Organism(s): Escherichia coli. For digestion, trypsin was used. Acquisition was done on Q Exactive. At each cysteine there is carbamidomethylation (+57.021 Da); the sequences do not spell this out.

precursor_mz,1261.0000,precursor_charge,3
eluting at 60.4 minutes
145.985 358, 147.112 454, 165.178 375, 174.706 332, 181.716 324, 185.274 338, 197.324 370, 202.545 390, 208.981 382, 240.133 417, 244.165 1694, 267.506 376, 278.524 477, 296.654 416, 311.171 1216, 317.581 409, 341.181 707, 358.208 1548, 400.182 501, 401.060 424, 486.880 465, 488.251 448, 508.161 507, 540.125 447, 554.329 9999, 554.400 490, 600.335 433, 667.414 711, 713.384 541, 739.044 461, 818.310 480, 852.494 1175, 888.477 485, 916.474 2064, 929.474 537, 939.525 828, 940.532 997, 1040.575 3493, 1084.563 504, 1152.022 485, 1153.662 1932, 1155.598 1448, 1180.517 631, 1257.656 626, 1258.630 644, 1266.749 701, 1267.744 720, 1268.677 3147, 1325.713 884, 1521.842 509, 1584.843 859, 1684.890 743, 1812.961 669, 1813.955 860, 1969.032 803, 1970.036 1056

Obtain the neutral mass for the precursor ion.
That works out to 3779.978 Da: (m/z − 1.00728) × 3.

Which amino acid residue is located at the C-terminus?
Lysine, written K.

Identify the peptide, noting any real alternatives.
SKTIATENAPAAIGPYVQGVDLGNM[Oxidation]IITSGQIPVNPK
Est. probability: 99%
Alternatives: none close

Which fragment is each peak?
147.112 y1+
240.133 internal-APA
244.165 y2+
311.171 internal-PVN
341.181 y3-NH3+
358.208 y3+
400.182 internal-QGVD
488.251 internal-PYVQ
554.329 y5+
667.414 y6+
713.384 b7-H2O+
852.494 y8+
888.477 a9+
916.474 b9+
939.525 y9+
1040.575 y10+
1084.563 b11+
1153.662 y11+
1155.598 b12+
1266.749 y12+
1267.744 y12+ M+1
1268.677 b13+
1325.713 b14+
1584.843 y15+
1684.890 b17+
1812.961 b18+
1813.955 b18+ M+1
1969.032 b20+
1970.036 b20+ M+1

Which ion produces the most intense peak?
Peak at m/z 554.329, assigned y5+: the last 5 residues (PVNPK), charge 1+.

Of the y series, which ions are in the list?
y1, y2, y3, y5, y6, y8, y9, y10, y11, y12 and y15.